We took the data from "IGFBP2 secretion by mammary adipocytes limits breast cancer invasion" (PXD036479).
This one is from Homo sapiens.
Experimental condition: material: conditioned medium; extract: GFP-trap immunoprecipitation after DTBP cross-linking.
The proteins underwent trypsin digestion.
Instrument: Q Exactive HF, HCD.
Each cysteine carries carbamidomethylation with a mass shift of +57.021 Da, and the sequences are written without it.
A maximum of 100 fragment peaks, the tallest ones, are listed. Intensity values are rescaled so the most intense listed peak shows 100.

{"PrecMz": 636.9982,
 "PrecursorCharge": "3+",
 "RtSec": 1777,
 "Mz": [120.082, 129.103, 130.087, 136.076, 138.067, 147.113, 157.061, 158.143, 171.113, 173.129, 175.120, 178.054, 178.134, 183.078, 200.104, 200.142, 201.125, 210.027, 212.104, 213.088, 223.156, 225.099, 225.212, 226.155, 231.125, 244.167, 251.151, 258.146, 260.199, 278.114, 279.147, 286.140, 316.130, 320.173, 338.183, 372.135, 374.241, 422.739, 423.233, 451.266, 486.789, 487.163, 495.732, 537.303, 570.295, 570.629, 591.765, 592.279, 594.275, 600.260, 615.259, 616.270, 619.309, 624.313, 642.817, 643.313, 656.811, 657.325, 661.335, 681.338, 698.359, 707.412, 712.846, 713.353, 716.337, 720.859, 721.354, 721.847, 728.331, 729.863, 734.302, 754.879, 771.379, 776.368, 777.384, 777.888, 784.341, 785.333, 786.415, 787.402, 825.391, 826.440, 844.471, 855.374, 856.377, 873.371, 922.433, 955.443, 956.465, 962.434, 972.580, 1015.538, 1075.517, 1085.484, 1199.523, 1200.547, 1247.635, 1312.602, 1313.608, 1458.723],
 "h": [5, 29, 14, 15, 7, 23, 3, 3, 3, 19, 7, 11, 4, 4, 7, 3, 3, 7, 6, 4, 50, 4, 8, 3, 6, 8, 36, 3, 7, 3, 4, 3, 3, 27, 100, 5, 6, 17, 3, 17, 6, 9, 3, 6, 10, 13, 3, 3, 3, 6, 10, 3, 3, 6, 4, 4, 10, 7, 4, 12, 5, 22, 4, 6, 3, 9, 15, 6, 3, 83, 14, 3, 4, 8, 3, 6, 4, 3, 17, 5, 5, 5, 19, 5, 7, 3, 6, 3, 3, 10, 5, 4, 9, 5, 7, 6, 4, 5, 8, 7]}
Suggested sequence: SLHIPNCDKHGLYNLK (confidence 99%)
Elemental formula: C84H133N25O24S; Calculated monoisotopic mass: 1907.9676 Da; Precursor error: +2.7 ppm; Matched intensity: 67%; Bond coverage: 12 of 15; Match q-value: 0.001; Source protein: Insulin-like growth factor-binding protein 2 (IGFBP2, P18065); Protein positions: 255-270; Measured neutral mass: 1907.973 Da; Order not shown by the fragments: S1-L2, C7-D8, G11-L12
Assigned peaks:
b3+ 338.183
y12++ 729.863
int(LH-CO) 223.156
int(LH) 251.151
y1-H2O+ 129.103
b3-H2O+ 320.173
y1+ 147.113
y6+ 707.412
a2+ 173.129
y7+ 844.471
y7++ 422.739
b4+ 451.266
y13++ 786.415
y12-NH3++ 721.354
imm(Y) 136.076
y1-NH3+ 130.087
y14+++ iso1 570.629
y11++ 681.338
int(PNCDK) 615.259
y14+++ 570.295
y12-H2O++ 720.859
int(PNCD) 487.163
y2+ 260.199
y12+ 1458.723
y10++ 624.313
y4+ 537.303
int(PN) 212.104
y8++ 486.789
y3+ 374.241
y13-NH3++ 777.888
y8+ 972.580
b14++ 825.391
int(PNC) 372.135
y10+ 1247.635
b2+ 201.125
int(YN) 278.114
int(GL) 171.113